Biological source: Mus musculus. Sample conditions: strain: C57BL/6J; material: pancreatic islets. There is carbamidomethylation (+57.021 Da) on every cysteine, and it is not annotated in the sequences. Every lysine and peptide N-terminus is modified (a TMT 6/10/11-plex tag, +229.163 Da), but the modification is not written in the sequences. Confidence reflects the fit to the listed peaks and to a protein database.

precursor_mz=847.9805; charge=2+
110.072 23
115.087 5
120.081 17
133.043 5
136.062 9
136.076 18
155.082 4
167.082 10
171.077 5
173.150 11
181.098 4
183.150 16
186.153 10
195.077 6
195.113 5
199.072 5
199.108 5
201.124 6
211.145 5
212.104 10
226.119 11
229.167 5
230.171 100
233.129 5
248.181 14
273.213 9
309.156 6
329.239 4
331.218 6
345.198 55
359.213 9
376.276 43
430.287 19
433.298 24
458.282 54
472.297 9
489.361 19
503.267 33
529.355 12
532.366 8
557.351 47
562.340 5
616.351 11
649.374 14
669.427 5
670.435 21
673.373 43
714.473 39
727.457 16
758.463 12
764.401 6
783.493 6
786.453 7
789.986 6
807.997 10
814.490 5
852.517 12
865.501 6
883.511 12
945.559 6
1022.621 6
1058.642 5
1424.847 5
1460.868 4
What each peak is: y1+ +K 376.276, y2+ +L 489.361, y4+ +PQ 714.473, b1+ +D 345.198, b2+ +L 458.282, b3+ +V 557.351, b4+ +L 670.435, b5+ +G 727.457, b6+ +S 814.490, y5-H3PO4+ 783.493, b7-H3PO4+ 883.511, a2+ 430.287, a3+ 529.355, whole tag 230.171
Possible identities:
#1 DLVLGSS(+79.97)PQLK (98%)
Elemental formula: C67[13C]8H130N15[15N]2O24P; Protein match: Ankyrin repeat domain-containing protein SOWAHC (Sowahc, Q8C0J6); Precursor neutral mass: 1693.946 Da